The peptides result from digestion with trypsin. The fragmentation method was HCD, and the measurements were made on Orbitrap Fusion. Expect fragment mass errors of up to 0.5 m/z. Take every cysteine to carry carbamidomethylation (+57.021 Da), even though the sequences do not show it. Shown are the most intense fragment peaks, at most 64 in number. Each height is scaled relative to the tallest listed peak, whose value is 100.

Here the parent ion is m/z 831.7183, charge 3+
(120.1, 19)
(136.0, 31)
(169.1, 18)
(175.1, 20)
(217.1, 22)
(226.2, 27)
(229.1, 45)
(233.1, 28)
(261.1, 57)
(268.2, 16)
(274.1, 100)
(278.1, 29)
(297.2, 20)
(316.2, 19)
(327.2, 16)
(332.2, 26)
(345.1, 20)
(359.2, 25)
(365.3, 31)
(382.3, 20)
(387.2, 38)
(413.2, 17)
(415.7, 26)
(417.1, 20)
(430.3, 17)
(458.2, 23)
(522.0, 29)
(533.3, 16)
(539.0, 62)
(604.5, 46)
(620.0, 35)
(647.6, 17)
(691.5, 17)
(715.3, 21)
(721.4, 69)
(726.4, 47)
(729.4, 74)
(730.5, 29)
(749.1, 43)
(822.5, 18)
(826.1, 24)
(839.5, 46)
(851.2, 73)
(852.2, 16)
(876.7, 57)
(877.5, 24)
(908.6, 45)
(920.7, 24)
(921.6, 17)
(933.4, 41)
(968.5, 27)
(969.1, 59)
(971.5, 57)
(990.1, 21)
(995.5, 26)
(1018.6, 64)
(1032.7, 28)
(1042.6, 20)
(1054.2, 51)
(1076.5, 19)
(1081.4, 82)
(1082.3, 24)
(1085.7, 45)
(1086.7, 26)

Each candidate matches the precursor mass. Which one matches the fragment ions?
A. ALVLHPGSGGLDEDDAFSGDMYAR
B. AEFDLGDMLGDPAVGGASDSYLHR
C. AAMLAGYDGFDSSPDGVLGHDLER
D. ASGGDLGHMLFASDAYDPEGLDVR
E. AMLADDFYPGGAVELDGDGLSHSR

C - AAMLAGYDGFDSSPDGVLGHDLER.

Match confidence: firm, 99%
Ion assignments:
imm(F): 120.1
imm(Y): 136.0
y1: 175.1
b3: 274.1
a4: 359.2
b4: 387.2
y3: 417.1
a5: 430.3
b5: 458.2
y11^2: 604.5
y13^2: 691.5
y6: 726.4
y14^2: 749.1
precursor-H2O^3: 826.1
y7: 839.5
y16^2: 851.2
y17^2: 908.6
y18^2: 990.1
y9: 995.5
y19^2: 1018.6
y20^2: 1054.2